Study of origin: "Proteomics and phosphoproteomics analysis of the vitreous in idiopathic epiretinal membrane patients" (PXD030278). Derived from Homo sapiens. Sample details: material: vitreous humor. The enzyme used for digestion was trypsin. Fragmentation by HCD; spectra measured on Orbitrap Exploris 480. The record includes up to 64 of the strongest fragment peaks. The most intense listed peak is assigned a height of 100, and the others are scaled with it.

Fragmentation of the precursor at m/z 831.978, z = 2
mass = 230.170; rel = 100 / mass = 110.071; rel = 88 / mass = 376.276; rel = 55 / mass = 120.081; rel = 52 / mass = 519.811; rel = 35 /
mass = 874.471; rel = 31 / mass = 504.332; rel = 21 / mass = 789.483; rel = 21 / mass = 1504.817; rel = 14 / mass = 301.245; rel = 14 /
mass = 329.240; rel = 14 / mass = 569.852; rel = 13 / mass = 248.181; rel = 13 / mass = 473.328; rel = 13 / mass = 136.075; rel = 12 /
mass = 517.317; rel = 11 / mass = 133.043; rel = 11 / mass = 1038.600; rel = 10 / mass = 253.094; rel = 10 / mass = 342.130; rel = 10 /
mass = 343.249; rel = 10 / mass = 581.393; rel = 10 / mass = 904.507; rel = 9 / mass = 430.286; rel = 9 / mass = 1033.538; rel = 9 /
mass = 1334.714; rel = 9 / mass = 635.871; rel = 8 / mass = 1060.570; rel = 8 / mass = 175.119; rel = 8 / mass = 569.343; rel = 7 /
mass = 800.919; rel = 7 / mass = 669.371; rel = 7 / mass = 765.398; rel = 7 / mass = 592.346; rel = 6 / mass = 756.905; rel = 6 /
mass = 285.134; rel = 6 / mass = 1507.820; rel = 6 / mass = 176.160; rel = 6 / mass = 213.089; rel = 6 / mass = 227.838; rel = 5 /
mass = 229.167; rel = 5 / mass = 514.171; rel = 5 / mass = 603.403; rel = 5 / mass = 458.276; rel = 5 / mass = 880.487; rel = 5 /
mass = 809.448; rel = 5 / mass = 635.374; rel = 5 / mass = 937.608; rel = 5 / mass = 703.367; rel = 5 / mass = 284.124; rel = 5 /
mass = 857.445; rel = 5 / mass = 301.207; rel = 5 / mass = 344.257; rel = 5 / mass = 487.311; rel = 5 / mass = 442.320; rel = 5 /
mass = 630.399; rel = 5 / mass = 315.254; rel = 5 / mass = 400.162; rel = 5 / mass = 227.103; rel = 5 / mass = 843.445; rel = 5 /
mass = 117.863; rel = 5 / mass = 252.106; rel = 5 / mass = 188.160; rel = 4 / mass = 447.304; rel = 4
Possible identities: {"[TMT6plex]-VTSIQ[Deamidated]DWVQK[TMT6plex]": "near certain"}
Formula: C70[13C]8H125N15[15N]2O22; Explained intensity: 40%
Ions assigned:
230.170,tag ion
376.276,y1
874.471,b6
504.332,y2
789.483,y4
301.245,a1
329.240,b1
517.317,b3
904.507,y5
430.286,b2
1033.538,y6
1334.714,y9
603.403,y3
857.445,b6-NH3
487.311,y2-NH3
630.399,b4